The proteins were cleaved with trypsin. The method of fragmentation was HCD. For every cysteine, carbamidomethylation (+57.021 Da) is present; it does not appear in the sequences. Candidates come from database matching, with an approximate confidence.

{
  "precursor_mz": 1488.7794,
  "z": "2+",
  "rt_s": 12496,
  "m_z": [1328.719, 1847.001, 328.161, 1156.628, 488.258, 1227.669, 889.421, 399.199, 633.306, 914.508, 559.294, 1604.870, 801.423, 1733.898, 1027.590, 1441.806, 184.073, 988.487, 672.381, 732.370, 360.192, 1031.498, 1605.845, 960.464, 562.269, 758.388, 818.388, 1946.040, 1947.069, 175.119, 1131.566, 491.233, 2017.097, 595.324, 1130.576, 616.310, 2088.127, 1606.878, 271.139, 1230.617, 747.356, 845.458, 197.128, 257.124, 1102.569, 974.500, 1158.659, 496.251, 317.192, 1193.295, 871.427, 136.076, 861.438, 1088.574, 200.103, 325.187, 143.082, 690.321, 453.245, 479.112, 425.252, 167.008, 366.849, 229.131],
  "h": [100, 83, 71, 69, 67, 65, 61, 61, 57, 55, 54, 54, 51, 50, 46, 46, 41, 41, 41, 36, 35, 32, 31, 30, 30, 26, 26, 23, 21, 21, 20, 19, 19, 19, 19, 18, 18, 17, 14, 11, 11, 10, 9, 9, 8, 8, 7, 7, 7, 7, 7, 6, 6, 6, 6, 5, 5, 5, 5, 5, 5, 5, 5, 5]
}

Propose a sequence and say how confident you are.
[+43.0058]-VGAGAPVYMAAVLEYLTAEILELAGNAAR, 0.99

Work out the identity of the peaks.
y13 at 1328.719, y17 at 1847.001, b4 at 328.161, y11 at 1156.628, y5 at 488.258, y12 at 1227.669, b9 at 889.421, b5 at 399.199, int(PVYMAA) at 633.306, y9 at 914.508, y6 at 559.294, y15 at 1604.870, y8 at 801.423, y16 at 1733.898, y10 at 1027.590, y14 at 1441.806, y7 at 672.381, int(PVY) at 360.192, b11 at 1031.498, b10 at 960.464, int(PVYMA) at 562.269, b8 at 758.388, y18 at 1946.040, y1 at 175.119, int(PVYM) at 491.233, y19 at 2017.097, b7 at 595.324, b12 at 1130.576, y20 at 2088.127, b3 at 271.139, int(PV) at 197.128, int(NAA) at 257.124, a12 at 1102.569, b6 at 496.251, y3 at 317.192, b9-H2O at 871.427, imm. Y at 136.076, b2 at 200.103, int(GAPV) at 325.187, b1 at 143.082, y2-NH3 at 229.131

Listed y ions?
y1, y3, y5, y6, y7, y8, y9, y10, y11, y12, y13, y14, y15, y16, y17, y18, y19 and y20.